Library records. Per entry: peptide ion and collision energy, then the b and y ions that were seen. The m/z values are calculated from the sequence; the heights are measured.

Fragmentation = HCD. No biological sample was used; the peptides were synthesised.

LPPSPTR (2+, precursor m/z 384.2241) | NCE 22
211.144 250 b2
279.156 80 y5++
327.682 879 y6++
373.219 20 y3
460.251 20 y4
557.304 999 y5
654.357 40 y6

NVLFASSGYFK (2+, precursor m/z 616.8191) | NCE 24
147.113 20 y1
214.119 659 b2
294.181 30 y2
327.203 390 b3
457.245 20 y3
474.271 50 b4
510.263 60 y9++
545.308 20 b5
601.298 50 y5
688.330 170 y6
759.367 390 y7
906.436 779 y8
1019.520 999 y9

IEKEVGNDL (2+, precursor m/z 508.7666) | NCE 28
132.102 300 y1
243.134 500 b2
247.129 420 y2
361.172 30 y3
371.229 60 b3
385.706 20 b7++
418.193 80 y4
443.219 460 b8++
500.271 280 b4
517.262 100 y5
599.340 280 b5
646.304 40 y6
656.361 90 b6
770.404 110 b7
774.399 999 y7
885.431 639 b8
903.442 749 y8

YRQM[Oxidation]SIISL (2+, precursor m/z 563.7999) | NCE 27
132.102 140 y1
219.134 859 y2
320.172 20 b2
332.218 90 y3
341.652 60 b5++
398.195 150 b6++
454.737 70 b7++
498.253 150 b8++
595.266 30 b4
682.298 110 b5
795.382 649 b6
908.466 999 b7
995.498 140 b8

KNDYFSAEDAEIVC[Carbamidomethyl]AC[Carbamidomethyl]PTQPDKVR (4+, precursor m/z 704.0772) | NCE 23
175.119 40 y1
358.172 10 b3
402.282 20 y3
444.545 50 y11+++
470.764 50 y8++
477.567 100 y12+++
478.211 50 b8++
515.262 70 y13+++
521.235 60 b4
535.725 120 b9++
550.779 100 y9++
558.276 30 y14+++
571.243 80 b10++
586.298 150 y10++
614.362 40 y5
635.765 140 b11++
666.313 689 y11++
668.304 120 b5
715.848 999 y12++
755.336 80 b6
772.390 460 y13++
826.373 130 b7
836.911 310 y14++
872.429 100 y15++
929.943 130 y16++
940.521 80 y8
955.416 70 b8
994.464 60 y17++
1070.443 90 b9
1141.480 50 b10
1270.522 130 b11

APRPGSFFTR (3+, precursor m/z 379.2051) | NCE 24
175.119 40 y1
212.121 60 y3++
276.167 170 y2
283.656 30 b6++
285.655 40 y4++
325.198 20 b3
357.190 20 b7++
406.208 50 y7++
423.235 460 y3
479.272 60 b5
484.259 160 y8++
532.785 999 y9++
566.305 170 b6
570.303 90 y4
657.336 10 y5
713.373 60 b7
714.357 40 y6
811.410 40 y7

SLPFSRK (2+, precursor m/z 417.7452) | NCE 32
147.113 30 y1
201.123 110 b2
317.687 999 y5++
390.246 180 y3
537.314 440 y4
634.367 899 y5

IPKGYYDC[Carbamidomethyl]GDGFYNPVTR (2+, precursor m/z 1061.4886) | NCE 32
175.119 110 y1
211.144 80 b2
276.167 60 y2
339.239 100 b3
375.235 20 y3
396.261 90 b4
472.288 270 y4
559.324 100 b5
586.331 110 y5
722.387 80 b6
749.394 80 y6
837.414 80 b7
896.462 30 y7
953.484 539 y8
956.420 390 y16++
997.445 40 b8
1004.947 999 y17++
1068.511 70 y9
1125.532 160 y10
1169.493 70 b10
1285.563 370 y11
1373.583 20 b12
1400.590 280 y12
1536.646 20 b13
1563.653 280 y13
1650.689 30 b14
1726.717 100 y14
1783.738 370 y15
1911.833 110 y16

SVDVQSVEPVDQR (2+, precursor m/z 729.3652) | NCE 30
175.119 40 y1
187.108 450 b2
302.135 999 b3
303.178 619 y2
401.203 220 b4
418.204 70 y3
529.262 80 b5
614.326 849 y5
616.294 50 b6
743.368 609 y6
842.437 330 y7
929.469 859 y8
1057.527 519 y9
1156.596 70 y10
1271.623 140 y11

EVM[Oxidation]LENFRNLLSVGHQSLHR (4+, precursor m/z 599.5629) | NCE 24
175.119 30 y1
229.118 80 b2
312.178 10 y2
376.154 30 b3
378.544 10 y10+++
389.209 30 y6++
417.720 30 y7++
467.254 30 y8++
506.287 70 y13+++
510.770 230 y9++
512.294 30 y4
555.310 90 y14+++
567.312 260 y10++
593.324 480 y15+++
623.854 20 y11++
636.338 689 y16+++
640.353 30 y5
674.033 999 y17+++
680.876 40 y12++
723.044 579 y18+++
777.411 10 y6
834.433 30 y7

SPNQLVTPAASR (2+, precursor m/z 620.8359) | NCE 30
175.119 30 y1
185.092 120 b2
262.151 30 y2
299.135 50 b3
333.188 20 y3
404.225 10 y4
427.194 290 b4
471.772 20 y9++
501.278 420 y5
528.793 10 y10++
540.278 200 b5
577.320 120 y11++
602.326 689 y6
639.346 70 b6
701.394 999 y7
740.394 30 b7
814.478 599 y8
942.537 240 y9
1056.580 220 y10